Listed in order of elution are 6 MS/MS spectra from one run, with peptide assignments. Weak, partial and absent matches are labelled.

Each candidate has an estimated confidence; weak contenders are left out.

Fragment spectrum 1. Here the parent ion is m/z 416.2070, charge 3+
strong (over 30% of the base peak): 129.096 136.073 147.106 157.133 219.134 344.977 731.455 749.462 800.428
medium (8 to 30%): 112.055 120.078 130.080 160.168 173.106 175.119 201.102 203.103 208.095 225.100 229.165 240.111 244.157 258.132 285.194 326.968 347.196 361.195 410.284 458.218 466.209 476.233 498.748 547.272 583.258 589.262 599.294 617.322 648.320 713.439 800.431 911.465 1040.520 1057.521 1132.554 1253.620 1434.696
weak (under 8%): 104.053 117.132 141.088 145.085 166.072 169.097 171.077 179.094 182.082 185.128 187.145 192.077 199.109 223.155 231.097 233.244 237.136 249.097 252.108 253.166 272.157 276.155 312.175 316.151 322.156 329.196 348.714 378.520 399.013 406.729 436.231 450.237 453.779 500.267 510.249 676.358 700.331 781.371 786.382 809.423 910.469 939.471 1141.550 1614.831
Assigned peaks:
  136.073 Y immonium
  276.155 y2
  316.151 y6-NH3 2+
  347.196 y3
  436.231 y9-H2O 2+
  476.233 y4
  510.249 b5-H2O
  547.272 y5
  599.294 b6
  648.320 y6
Candidate sequences:
  YGHVAATAEAEK	75%

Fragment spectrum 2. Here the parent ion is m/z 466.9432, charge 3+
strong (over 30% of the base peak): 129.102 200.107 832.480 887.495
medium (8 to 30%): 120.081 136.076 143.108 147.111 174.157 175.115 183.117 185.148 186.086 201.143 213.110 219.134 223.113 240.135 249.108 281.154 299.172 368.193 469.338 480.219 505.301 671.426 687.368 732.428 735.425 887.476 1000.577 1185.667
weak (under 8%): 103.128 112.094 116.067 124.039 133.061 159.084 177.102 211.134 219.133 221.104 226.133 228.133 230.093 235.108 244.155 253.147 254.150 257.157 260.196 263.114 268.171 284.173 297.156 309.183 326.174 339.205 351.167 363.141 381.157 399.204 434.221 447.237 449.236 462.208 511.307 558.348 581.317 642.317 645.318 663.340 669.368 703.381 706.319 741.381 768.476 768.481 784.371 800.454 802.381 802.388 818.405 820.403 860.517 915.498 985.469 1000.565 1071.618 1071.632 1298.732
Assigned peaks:
  129.102 y1-H2O
  147.111 y1
  260.196 y2
  671.426 y6
  800.454 y7
  887.495 y8
  1000.577 y9
  1071.618 y10
  1185.667 y11
  1298.732 y12
Candidate sequences:
  VLNAISEARPSIK at M+1	90%
Modifications: none
Order not shown by the fragments: A8-S11

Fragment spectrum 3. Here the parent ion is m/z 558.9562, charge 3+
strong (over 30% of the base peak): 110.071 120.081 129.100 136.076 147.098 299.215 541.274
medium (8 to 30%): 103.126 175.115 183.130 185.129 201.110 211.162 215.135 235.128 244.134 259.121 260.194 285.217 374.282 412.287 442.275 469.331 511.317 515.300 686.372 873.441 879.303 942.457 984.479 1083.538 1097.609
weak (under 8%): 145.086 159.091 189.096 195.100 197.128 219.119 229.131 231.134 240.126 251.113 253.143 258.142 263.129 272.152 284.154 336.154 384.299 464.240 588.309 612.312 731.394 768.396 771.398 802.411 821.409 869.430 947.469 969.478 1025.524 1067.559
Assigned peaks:
  110.071 H immonium
  129.100 a2
  136.076 Y immonium
  258.142 b3
  336.154 internal-TAY
  612.312 y5
  768.396 y7
  869.430 y8
  984.479 y9
  1083.538 y10
Candidate sequences:
  GVTAYVVDTGVNVDHK at M+1	70%

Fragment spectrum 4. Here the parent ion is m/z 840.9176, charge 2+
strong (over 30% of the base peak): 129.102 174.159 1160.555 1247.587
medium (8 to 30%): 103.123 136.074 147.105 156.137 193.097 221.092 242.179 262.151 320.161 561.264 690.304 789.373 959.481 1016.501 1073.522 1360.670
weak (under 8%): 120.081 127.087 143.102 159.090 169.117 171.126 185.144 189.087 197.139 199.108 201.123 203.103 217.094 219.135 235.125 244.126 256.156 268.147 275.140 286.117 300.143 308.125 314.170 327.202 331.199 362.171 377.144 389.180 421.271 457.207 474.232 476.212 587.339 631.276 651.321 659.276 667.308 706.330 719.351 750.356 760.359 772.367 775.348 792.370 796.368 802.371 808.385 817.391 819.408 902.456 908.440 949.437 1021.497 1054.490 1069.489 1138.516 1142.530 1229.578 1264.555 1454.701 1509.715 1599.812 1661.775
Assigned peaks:
  136.074 Y immonium
  193.097 a2
  201.123 internal-IS
  221.092 b2
  262.151 y2
  320.161 b3
  327.202 internal-GGIV
  457.207 y4-NH3
  474.232 y4
  561.264 y5
  690.304 y6
  760.359 b9-H2O
  789.373 y7
  902.456 y8
  959.481 y9
  1016.501 y10
  1073.522 y11
  1160.555 y12
  1229.578 y13-H2O
  1247.587 y13
  1360.670 y14
Candidate sequences:
  GYVISSGGGIVESPDSR at M+1	99%
Modifications: none
Order not shown by the fragments: G1-Y2, P14-D15, S16-R17

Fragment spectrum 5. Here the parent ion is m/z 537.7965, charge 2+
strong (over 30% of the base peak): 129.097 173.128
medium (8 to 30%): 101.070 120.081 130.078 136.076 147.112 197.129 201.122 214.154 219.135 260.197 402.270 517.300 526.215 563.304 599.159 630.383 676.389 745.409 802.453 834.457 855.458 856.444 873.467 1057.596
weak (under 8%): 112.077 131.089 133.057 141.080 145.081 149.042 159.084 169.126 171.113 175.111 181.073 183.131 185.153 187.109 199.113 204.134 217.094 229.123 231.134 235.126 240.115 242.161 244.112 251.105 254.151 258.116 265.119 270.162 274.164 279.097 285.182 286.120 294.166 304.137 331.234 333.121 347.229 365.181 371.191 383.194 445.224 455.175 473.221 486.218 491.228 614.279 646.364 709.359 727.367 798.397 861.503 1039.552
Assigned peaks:
  101.070 Q immonium
  147.112 y1
  173.128 a2
  201.122 b2
  260.197 y2
  331.234 y3
  371.191 internal-LDAA
  402.270 y4
  517.300 y5
  630.383 y6
  745.409 y7
  855.458 y8-H2O
  856.444 y8-NH3
  873.467 y8
Candidate sequences:
  SIQDLDAAIK at M+1	99%
Modifications: none
Order not shown by the fragments: S1-I2

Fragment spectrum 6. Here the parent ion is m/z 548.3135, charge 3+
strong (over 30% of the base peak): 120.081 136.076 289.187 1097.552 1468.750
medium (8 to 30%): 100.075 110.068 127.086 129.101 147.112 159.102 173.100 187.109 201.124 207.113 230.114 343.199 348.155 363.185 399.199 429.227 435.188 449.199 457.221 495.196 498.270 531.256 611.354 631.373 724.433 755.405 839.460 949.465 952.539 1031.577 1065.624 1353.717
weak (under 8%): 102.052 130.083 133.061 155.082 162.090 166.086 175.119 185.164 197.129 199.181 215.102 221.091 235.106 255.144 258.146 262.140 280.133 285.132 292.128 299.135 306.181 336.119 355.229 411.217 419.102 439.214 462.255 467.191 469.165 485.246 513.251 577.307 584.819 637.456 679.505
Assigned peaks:
  110.068 H immonium
  120.081 F immonium
  129.101 y1-H2O
  147.112 y1
  207.113 a2
  235.106 b2
  262.140 y2
  306.181 y5 2+
  343.199 internal-TQL
  399.199 y3
  498.270 y4
  577.307 b5
  611.354 y5
  724.433 y6
  839.460 y7
  952.539 y8
  1031.577 b9
  1065.624 y9
Candidate sequences:
  FSTQLLLDILVHDK at M+1	50%
  FSTQLLLDLLVHDK at M+1	50%
Leucine and isoleucine cannot be told apart here.

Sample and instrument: The peptides come from proteins digested with trypsin.